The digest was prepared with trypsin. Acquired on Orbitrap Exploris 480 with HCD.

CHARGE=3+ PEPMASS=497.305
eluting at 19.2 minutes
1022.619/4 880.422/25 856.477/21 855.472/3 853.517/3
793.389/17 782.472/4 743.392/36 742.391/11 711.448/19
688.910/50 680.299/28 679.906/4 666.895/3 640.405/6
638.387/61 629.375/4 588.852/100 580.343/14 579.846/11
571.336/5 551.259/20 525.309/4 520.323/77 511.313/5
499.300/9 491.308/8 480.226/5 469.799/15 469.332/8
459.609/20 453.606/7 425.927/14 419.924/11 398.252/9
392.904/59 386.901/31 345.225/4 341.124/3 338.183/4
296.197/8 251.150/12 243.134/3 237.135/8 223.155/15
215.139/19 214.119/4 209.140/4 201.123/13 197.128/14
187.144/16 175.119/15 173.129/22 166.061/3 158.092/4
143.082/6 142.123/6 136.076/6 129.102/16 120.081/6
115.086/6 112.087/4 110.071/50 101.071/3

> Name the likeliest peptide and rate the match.
  ITVHTARPGLVIGR (confidence 99%)

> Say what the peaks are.
110.071,imm. H
112.087,imm. R-NH3
158.092,y1-NH3
175.119,y1
187.144,a2
197.128,b2-H2O
209.140,internal VH-CO
215.139,b2
237.135,internal VH
296.197,b3-H2O
338.183,internal TVH
345.225,y3
392.904,y11^3
425.927,y12^3
459.609,y13^3
469.799,y9^2
511.313,y10-H2O^2
520.323,y10^2
579.846,y11-H2O^2
580.343,y11-NH3^2
588.852,y11^2
629.375,y12-H2O^2
638.387,y12^2
679.906,y13-H2O^2
688.910,y13^2
711.448,y7
1022.619,y10-NH3
Looks chimeric with: ISIEASSMR/2 at m/z 497.26, with b2 201.123, y4 480.226, y5 551.259, y6 680.299, y7 793.389, y8 880.422